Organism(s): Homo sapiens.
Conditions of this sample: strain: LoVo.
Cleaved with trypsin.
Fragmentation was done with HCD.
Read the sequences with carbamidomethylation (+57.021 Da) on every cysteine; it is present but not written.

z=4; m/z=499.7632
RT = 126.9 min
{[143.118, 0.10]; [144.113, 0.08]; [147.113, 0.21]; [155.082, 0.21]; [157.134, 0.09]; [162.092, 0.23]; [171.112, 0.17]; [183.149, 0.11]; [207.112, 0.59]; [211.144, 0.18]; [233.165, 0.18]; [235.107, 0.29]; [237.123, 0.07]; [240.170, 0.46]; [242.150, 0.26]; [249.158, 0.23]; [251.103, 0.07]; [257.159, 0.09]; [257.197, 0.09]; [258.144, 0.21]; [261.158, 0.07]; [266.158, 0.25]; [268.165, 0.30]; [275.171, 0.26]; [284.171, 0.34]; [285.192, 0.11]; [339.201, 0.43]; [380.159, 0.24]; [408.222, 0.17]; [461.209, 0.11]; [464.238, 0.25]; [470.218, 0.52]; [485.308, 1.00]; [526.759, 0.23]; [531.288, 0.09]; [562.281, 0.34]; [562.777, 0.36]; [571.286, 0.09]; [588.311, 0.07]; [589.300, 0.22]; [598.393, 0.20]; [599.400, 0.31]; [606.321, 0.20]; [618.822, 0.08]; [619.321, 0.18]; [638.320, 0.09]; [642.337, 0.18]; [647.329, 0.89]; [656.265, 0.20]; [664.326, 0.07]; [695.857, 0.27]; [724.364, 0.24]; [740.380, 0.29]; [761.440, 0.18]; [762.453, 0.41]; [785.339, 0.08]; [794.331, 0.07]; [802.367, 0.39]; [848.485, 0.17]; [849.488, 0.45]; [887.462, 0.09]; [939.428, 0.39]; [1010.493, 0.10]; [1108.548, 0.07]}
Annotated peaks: 147.113 [y(1) +K], 284.171 [y(2) +H], 642.337 [y(5) +MQV], 802.367 [y(6) +C], 939.428 [y(7) +H], 470.218 [y(7)^2+], 526.759 [y(8)^2+ +I], 562.281 [y(9)^2+ +A], 618.822 [y(10)^2+ +L], 647.329 [y(11)^2+ +G], 695.857 [y(12)^2+ +P], 464.238 [y(12)^3+], 724.364 [y(13)^2+ +G], 571.286 [y(15)^3+ +YT], 285.192 [b(2) +[Carbamyl]-KL], 606.321 [b(5) +YTG], 785.339 [y(6)-17], 268.165 [b(2)-17], 531.288 [b(4)-18], 588.311 [b(5)-18], 589.300 [b(5)-17], 144.113 [a(1)], 257.197 [a(2)], 242.150 [internal GLA], 339.201 [internal PGLA]
Rank 1: [Carbamyl]-KLYTGPGLAIHCMQVHK, probability 0.99
Elemental formula: C88H142N26O23S2; Explained intensity: 42%; Bonds covered: 12 of 16; Taxon: Homo sapiens